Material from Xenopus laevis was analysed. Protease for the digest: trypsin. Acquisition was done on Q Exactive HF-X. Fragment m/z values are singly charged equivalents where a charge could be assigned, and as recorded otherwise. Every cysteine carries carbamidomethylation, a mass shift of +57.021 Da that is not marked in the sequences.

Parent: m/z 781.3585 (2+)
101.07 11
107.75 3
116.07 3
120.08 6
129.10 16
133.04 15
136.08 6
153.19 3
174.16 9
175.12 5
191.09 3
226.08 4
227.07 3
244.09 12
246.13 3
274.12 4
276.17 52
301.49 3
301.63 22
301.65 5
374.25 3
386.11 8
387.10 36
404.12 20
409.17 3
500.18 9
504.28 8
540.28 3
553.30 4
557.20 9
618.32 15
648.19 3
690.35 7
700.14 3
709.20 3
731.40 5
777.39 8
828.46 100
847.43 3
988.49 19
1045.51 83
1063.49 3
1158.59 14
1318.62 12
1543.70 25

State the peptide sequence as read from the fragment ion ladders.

The uncharged mass of the precursor at m/z 781.3585 (2+) is 1560.702 Da.

We read the y series from the C-terminus, starting from water plus a proton (19.018):
y1 175.12: +156.10 = R
y2 276.17: +101.05 = T
y4 504.28: +228.11 = maybe D + L/I, or E + V, or M + P; order not shown
y5 618.32: +114.04 = N
y6 731.40: +113.08 = L/I
y7 828.46: +97.06 = P
y8 988.49: +160.03 = C(+57.02)
y9 1045.51: +57.02 = G
y10 1158.59: +113.08 = L/I
y11 1318.62: +160.03 = C(+57.02)
Delta mass, final y ion to intact peptide (MH+): 243.09 = maybe D + Q, or E + N, or G + W; order not shown

The b ions, taken from the N-terminus, build up from a proton (1.007):
b2 244.09: +243.08 = maybe D + Q, or E + N, or G + W; order not shown
b3 404.12: +160.03 = C(+57.02)

That gives [243.08]CLGCPLN[228.11]TR; these steps do not settle the rest. Mass does not tell L from I, so L stands for either.

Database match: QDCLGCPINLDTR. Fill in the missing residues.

QD accounts for the 243.08 gap (calc. 243.086).
LD accounts for the 228.11 gap (calc. 228.111).
Its calculated mass is 1560.702 Da, and the precursor gives 1560.702.

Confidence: 0.99
Explained peaks:
101.07 → a1
133.04 → imm. C(cam)
175.12 → y1
226.08 → b2-H2O
227.07 → b2-NH3
244.09 → b2
246.13 → internal-CL-CO
274.12 → internal-CL
276.17 → y2
386.11 → b3-H2O
387.10 → b3-NH3
404.12 → b3
500.18 → b4-NH3
504.28 → y4
553.30 → internal-PINLD
557.20 → b5-NH3
618.32 → y5
731.40 → y6
828.46 → y7
988.49 → y8
1045.51 → y9
1158.59 → y10
1318.62 → y11